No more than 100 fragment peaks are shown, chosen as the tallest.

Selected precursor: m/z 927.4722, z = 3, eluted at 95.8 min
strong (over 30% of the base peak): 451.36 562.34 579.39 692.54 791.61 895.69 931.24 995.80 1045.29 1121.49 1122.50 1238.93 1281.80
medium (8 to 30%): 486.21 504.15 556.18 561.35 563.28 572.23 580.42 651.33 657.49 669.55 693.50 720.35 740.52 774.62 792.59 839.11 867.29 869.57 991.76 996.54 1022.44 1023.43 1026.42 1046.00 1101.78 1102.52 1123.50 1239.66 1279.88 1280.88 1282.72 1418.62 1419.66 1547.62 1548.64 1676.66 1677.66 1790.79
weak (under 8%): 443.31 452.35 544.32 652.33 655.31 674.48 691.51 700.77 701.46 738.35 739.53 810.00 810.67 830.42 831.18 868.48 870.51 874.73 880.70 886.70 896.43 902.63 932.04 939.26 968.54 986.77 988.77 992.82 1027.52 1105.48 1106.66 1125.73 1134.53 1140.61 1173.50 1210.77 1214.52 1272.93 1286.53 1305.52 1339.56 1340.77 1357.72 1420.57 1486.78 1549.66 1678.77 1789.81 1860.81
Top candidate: (ac)-AC(cam)TEFSFHVPSLEELAEVLQK(itraq8)
Certainty: confident
Modifications: acetylation on the N-terminus, carbamidomethylation on C2 and an iTRAQ 8-plex tag on K21
Calculated monoisotopic mass: 2779.4045 Da
Share of listed intensity explained: 64%
Residues whose order the peaks leave open: A1-E4, F7-H8, P10-S11
Interpreted peaks:
451.36 → y1
579.39 → y2
692.54 → y3
791.61 → y4
991.76 → y6
504.15 → b4
651.33 → b5
738.35 → b6
1022.44 → b8
1121.49 → b9
1305.52 → b11
1418.62 → b12
1547.62 → b13
1676.66 → b14
839.11 → b14(2+)
1789.81 → b15
895.69 → b15(2+)
1860.81 → b16
931.24 → b16(2+)
995.80 → b17(2+)
1045.29 → b18(2+)
1101.78 → b19(2+)
562.34 → y2-NH3
674.48 → y3-H2O
902.63 → y5-H2O
486.21 → b4-H2O
720.35 → b6-H2O
867.29 → b7-H2O
561.35 → y2-H2O or b9(2+)
774.62 → b13(2+) or y4-NH3
452.35 → y1 isotope
563.28 → y2-NH3 isotope
580.42 → y2 isotope
652.33 → b5 isotope
693.50 → y3 isotope
792.59 → y4 isotope
868.48 → b7-H2O isotope
992.82 → y6 isotope
1023.43 → b8 isotope
1122.50 → b9 isotope
1419.66 → b12 isotope
1548.64 → b13 isotope
1677.66 → b14 isotope
1790.79 → b15 isotope

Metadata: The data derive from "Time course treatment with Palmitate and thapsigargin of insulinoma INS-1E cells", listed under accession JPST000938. Species: Rattus rattus. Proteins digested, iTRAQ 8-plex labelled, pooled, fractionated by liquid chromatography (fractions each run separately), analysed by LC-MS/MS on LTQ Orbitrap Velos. For digestion, trypsin was used. Fragment spectra were generated by CID and measured on LTQ Orbitrap Velos. Fragment m/z values are accurate only to about 0.5.